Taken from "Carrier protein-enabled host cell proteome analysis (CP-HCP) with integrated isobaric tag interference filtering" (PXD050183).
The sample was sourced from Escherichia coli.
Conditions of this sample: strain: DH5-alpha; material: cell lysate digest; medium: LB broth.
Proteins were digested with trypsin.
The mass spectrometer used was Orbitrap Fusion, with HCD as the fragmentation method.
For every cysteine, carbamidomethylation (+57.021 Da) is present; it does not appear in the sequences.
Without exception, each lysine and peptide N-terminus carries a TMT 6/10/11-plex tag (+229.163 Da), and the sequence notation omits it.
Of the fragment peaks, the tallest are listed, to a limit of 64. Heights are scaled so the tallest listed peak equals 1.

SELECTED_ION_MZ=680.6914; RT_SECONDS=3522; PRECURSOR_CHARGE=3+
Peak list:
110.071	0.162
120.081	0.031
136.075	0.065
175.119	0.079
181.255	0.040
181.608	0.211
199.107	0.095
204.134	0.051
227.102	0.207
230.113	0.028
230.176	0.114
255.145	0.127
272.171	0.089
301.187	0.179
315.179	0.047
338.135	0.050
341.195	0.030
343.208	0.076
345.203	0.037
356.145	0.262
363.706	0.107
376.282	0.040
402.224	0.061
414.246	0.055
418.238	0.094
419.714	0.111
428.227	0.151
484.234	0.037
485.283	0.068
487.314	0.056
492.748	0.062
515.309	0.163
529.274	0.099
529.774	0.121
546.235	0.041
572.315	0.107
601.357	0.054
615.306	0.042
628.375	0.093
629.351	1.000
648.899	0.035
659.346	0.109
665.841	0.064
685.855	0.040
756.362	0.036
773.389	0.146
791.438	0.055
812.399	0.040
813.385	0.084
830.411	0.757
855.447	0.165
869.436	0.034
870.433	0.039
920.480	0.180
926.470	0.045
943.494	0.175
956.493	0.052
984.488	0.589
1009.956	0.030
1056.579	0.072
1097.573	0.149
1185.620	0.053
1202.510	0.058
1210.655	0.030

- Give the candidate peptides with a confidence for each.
  1) DGINPEELLGNSSAAAPR | firm

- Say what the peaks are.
  - 175.119: y1
- 199.107: int(PE-CO)
- 227.102: int(PE)
- 230.113: int(SAA)
- 255.145: y2-NH3
- 272.171: y2
- 338.135: int(PEE-H2O)
- 343.208: y3
- 356.145: int(PEE)
- 414.246: y4
- 485.283: y5
- 572.315: y6
- 629.351: b4
- 659.346: y7
- 756.362: y8-NH3
- 773.389: y8
- 812.399: y9-H2O
- 813.385: y9-NH3
- 830.411: y9
- 855.447: b6
- 926.470: y10-NH3
- 943.494: y10
- 956.493: a7
- 984.488: b7
- 1056.579: y11
- 1097.573: b8
- 1185.620: y12
- 1210.655: b9

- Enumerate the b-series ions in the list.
  b4, b6, b7, b8 and b9.

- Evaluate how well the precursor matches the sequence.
  The computed m/z is 680.6902; the error is therefore +1.8 ppm.

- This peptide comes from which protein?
  DNA-binding protein StpA (stpA, P0ACG2), residues 68 to 85.